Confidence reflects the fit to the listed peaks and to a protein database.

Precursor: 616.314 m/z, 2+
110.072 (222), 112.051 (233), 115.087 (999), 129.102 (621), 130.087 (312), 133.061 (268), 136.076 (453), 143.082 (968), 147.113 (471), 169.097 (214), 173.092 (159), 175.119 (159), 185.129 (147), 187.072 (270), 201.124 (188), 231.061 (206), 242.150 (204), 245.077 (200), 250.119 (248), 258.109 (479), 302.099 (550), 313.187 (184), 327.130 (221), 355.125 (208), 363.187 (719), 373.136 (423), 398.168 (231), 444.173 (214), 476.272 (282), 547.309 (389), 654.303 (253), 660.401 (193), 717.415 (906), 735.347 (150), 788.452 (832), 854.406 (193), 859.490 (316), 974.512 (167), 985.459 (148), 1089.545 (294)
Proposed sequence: unidentified
Neutral mass: 1230.613 Da

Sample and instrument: Methodological study of metaproteomics on mouse faeces, assessing sample preparation (with or without low speed centrifugation to remove debris) and data analysis strategies such as metagenome-derived versus single-organism databases and one- versus two-step searches. Metaproteome results are compared with metagenome taxonomy and function. Recorded for this sample: organism: mouse gut metagenome; material: faeces. Protein digestion was performed with trypsin. Acquisition details: instrument Q Exactive HF, fragmentation HCD.